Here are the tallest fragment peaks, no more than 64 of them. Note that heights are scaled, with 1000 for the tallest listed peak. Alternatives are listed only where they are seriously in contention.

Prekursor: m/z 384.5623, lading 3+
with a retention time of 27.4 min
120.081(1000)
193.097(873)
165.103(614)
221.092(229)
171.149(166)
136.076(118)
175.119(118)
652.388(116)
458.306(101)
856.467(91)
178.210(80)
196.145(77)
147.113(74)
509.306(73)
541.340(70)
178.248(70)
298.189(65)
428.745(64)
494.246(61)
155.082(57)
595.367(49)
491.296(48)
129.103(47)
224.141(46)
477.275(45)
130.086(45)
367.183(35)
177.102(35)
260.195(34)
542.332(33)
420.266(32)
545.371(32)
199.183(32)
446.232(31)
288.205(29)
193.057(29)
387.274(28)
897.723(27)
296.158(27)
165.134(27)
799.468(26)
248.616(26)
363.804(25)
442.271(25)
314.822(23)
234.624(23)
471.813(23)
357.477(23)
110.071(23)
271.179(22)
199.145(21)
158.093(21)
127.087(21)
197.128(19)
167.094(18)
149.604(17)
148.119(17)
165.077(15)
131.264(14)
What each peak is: 175.119 -> y1 +R; 288.205 -> y2 +L; 387.274 -> y3 +V; 458.306 -> y4 +A; 595.367 -> y5 +H; 298.189 -> y5^2; 652.388 -> y6 +G; 799.468 -> y7 +F; 856.467 -> y8 +G; 428.745 -> y8^2; 477.275 -> y9^2 +P; 199.145 -> b2 +VV; 158.093 -> y1-NH3; 271.179 -> y2-NH3; 171.149 -> a2; 110.071 -> immonium H; 120.081 -> immonium F
Candidate: VVPGFGHAVLR
Probability: 0.99
Modifications: none
Intensity explained: 38%
Bonds covered: 9 of 10
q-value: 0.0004
From protein: Uncharacterized protein (I4F81_004050, A0ACC3BTU6)
Location: 453-463
Neutral mass: 1150.665 Da
Stretches of unproven order: none

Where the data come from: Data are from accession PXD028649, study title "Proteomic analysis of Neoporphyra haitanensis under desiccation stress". The biological source of the sample is Pyropia haitanensis. Recorded for this sample: material: thalli; treatment: desiccation to 5% relative water content. The proteins were cleaved with trypsin. How were the spectra acquired? On Orbitrap Fusion Lumos, using HCD.